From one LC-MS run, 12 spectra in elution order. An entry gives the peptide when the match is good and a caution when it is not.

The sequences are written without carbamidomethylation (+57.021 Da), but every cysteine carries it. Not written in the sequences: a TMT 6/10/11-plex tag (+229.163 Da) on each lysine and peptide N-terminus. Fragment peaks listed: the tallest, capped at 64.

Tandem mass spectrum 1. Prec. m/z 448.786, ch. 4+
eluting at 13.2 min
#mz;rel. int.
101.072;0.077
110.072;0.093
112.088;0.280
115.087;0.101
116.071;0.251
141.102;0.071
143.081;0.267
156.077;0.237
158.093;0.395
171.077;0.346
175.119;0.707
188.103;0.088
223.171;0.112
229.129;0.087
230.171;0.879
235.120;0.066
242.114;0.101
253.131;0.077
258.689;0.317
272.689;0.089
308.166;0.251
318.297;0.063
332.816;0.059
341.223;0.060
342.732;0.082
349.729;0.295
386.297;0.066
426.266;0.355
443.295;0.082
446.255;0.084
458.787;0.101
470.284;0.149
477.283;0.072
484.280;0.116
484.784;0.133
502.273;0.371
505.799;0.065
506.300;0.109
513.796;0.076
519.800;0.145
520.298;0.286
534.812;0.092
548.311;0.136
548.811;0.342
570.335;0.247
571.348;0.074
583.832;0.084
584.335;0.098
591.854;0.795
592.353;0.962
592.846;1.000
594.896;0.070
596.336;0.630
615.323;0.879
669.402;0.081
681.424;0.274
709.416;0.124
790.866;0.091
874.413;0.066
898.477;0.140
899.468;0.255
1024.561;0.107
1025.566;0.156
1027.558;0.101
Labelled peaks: none
Candidates, best first: no confident match

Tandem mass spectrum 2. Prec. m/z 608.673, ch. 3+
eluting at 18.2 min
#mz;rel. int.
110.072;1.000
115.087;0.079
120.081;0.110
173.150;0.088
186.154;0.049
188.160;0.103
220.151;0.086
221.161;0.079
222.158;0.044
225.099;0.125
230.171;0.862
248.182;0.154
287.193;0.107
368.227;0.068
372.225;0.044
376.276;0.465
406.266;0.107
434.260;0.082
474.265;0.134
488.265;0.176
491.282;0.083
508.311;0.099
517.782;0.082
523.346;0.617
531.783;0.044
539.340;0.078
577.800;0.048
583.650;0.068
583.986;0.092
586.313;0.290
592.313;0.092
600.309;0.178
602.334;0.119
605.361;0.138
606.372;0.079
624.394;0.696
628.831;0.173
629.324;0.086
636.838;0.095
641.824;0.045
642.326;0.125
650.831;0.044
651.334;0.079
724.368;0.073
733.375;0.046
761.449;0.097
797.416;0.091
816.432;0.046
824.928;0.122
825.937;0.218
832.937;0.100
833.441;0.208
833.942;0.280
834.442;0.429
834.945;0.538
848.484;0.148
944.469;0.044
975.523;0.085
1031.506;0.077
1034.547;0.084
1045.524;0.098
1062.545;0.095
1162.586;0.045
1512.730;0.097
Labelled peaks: none
Candidates, best first: no reliable match

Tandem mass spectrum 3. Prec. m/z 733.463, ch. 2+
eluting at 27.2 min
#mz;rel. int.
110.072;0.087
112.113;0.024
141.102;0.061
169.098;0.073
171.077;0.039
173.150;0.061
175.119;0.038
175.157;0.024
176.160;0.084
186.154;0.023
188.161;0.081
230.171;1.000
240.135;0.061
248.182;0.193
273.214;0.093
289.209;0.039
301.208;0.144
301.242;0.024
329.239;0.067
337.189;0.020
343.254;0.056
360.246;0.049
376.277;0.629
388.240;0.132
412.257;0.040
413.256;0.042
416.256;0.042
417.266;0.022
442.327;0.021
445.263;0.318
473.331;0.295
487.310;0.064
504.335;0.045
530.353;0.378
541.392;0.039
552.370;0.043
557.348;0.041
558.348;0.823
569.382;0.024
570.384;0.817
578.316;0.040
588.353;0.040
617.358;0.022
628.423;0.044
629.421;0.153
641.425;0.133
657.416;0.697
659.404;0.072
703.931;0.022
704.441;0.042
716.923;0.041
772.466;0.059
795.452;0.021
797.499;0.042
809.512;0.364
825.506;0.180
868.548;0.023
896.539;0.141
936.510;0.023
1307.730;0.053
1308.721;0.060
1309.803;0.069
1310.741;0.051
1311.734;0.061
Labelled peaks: none
Candidates, best first: unassigned

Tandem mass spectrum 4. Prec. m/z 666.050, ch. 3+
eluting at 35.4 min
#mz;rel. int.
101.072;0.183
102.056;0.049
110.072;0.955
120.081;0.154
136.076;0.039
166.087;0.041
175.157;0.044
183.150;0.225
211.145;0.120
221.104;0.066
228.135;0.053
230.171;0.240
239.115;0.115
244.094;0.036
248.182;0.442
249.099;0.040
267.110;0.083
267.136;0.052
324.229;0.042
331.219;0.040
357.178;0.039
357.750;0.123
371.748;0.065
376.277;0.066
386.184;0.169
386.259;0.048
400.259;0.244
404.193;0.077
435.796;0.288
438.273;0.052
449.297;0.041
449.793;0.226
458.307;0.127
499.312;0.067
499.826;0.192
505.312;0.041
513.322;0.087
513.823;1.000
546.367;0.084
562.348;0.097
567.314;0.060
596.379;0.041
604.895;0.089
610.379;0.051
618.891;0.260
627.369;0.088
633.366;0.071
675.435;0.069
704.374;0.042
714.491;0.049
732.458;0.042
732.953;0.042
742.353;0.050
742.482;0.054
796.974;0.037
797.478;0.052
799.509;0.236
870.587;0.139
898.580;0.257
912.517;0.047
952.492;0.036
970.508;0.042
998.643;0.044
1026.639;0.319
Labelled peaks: none
Candidates, best first: not identified

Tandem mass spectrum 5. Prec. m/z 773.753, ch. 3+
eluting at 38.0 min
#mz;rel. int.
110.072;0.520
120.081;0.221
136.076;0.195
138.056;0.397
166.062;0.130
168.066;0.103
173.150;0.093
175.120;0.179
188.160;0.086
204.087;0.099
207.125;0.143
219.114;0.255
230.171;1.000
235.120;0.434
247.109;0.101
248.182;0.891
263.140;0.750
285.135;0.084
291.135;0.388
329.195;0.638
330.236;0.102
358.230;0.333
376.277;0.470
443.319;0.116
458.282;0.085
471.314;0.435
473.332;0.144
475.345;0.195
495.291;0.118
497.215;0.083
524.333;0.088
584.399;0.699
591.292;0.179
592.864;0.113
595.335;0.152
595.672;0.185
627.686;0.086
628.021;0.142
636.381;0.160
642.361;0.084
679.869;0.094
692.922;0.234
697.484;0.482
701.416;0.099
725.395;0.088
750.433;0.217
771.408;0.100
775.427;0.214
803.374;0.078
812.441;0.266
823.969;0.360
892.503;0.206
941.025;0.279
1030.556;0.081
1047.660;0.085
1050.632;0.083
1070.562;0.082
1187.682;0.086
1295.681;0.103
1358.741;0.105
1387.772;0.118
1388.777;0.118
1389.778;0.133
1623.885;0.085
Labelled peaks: none
Candidates, best first: unidentified

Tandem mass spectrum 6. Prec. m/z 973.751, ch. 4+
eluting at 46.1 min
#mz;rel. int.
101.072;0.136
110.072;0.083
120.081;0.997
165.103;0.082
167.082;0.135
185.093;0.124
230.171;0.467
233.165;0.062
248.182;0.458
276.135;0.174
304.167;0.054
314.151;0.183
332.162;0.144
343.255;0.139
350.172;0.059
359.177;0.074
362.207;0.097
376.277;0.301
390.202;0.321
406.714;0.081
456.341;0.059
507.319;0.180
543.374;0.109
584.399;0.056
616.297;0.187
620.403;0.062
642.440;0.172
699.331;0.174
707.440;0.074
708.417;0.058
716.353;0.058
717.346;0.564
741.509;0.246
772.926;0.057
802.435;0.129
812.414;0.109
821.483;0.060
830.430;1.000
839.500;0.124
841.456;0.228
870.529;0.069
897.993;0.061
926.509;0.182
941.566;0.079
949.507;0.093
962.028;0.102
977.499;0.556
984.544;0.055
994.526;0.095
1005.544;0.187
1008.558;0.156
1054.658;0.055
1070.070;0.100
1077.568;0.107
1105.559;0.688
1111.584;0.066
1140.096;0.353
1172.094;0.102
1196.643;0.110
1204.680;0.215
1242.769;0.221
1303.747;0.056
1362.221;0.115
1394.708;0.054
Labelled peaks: none
Candidates, best first: unidentified

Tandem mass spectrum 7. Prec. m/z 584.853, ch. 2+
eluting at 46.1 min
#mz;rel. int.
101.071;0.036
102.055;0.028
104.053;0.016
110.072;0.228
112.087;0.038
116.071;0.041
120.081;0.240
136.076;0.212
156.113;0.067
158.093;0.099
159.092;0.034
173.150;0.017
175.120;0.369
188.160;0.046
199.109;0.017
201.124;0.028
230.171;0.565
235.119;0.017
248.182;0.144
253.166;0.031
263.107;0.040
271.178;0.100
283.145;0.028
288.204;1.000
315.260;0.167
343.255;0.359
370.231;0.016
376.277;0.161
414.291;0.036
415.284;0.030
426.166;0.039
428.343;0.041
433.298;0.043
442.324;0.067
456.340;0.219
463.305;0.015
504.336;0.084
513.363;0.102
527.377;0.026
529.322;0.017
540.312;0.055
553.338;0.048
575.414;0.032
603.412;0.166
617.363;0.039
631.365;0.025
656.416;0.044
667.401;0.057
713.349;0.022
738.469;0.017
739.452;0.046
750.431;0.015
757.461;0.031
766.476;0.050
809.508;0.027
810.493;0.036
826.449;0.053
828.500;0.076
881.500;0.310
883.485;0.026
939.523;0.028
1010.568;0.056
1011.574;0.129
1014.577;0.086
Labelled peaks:
mz,ion
288.204,y2
230.171,tag ion
175.120,y1
343.255,b1
881.500,b5
120.081,immonium F
456.340,b2
136.076,immonium Y
315.260,a1
603.412,b3
271.178,y2-NH3
158.093,y1-NH3
826.449,y6
766.476,b4
428.343,a2
426.166,internal FYD
112.087,immonium R-NH3
575.414,a3
Candidates, best first:
1) LIFYDLR 75%

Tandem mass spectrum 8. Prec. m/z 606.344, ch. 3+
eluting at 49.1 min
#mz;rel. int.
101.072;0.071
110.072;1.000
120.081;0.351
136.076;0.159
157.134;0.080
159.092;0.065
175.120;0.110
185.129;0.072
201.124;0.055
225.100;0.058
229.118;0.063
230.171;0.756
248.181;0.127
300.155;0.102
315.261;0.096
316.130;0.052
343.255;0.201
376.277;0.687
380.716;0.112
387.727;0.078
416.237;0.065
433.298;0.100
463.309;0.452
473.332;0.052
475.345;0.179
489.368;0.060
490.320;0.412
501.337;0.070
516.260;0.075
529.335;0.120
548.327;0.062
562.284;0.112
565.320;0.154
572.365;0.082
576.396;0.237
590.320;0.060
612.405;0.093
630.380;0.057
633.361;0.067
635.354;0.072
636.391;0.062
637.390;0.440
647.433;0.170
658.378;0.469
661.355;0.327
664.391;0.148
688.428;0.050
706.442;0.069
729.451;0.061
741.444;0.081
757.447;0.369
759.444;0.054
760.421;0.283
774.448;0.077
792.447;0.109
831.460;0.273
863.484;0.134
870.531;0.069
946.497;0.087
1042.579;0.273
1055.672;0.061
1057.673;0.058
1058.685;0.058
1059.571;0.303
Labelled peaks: none
Candidates, best first: no reliable match

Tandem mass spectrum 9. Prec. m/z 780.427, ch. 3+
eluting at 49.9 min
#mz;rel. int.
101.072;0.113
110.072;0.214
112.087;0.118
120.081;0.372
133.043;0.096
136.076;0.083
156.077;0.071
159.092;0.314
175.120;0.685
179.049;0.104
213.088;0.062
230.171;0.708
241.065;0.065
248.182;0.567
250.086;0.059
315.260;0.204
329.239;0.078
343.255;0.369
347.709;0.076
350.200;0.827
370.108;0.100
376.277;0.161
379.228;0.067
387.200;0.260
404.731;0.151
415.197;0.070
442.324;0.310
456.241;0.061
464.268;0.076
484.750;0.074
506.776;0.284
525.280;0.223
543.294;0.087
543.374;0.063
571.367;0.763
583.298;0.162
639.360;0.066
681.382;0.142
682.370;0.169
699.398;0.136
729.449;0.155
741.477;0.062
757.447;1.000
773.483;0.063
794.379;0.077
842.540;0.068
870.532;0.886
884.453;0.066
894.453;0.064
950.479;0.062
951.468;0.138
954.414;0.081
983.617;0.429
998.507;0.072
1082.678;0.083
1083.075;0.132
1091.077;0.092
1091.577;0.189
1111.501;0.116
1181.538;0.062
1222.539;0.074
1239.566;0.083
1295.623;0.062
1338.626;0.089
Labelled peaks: none
Candidates, best first: unassigned

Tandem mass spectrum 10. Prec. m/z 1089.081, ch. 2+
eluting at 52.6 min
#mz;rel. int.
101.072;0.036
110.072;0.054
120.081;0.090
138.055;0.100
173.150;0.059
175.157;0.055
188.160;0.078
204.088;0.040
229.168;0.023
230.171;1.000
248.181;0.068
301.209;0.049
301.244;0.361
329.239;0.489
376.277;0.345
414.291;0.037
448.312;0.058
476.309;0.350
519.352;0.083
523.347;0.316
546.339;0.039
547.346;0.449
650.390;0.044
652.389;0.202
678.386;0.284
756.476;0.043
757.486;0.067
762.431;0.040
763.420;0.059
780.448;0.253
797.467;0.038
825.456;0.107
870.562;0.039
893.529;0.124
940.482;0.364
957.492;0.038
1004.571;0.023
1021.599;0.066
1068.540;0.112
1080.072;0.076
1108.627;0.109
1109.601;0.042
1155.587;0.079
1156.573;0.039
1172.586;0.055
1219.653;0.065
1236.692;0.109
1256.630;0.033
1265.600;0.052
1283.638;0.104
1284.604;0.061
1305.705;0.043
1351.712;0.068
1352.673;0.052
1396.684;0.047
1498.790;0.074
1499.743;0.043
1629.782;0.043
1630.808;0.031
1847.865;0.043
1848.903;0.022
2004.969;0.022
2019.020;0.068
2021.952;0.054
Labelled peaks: none
Candidates, best first: unknown

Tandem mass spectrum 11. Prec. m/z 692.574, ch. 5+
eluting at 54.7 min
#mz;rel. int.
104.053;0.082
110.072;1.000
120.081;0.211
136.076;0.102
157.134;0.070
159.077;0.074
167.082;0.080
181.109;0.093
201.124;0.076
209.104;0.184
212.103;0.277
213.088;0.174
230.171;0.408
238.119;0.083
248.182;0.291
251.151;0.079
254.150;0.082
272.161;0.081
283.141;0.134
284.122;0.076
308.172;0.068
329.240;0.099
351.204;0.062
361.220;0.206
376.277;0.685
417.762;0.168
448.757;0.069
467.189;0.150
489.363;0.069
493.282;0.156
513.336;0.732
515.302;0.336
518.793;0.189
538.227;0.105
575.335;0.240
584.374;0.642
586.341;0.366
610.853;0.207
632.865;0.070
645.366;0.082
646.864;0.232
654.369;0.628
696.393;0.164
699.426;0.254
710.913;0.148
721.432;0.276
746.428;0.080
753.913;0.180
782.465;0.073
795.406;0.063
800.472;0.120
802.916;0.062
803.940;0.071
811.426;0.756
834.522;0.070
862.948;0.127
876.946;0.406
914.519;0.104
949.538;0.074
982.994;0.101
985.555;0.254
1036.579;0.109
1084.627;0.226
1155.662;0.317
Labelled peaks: none
Candidates, best first: none found

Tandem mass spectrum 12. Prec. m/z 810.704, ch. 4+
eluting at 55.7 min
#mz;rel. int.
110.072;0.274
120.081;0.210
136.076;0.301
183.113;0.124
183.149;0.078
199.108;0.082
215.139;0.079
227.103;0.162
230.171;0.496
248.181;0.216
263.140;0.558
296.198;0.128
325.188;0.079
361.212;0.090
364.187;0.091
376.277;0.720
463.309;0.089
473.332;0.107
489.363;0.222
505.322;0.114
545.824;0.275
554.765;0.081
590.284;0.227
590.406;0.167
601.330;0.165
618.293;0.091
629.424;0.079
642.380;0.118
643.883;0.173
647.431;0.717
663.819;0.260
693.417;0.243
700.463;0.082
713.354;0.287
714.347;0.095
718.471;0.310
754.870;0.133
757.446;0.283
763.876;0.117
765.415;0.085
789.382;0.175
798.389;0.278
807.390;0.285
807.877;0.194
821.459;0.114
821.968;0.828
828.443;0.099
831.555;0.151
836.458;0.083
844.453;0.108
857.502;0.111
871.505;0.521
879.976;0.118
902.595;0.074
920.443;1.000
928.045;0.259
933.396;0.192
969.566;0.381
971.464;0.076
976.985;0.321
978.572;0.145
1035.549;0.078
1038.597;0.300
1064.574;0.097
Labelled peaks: none
Candidates, best first: unknown

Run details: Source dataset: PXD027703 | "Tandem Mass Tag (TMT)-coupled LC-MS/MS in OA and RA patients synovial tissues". The sample was sourced from Homo sapiens. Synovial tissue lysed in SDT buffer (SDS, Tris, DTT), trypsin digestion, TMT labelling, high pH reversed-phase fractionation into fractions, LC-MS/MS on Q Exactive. Recorded for this sample: run type: fraction series; material: synovial tissue; mixed groups: rheumatoid arthritis pools and osteoarthritis pools; extract: high pH reversed-phase peptide fraction. Protease: trypsin. Fragmentation: HCD; instrument: Q Exactive.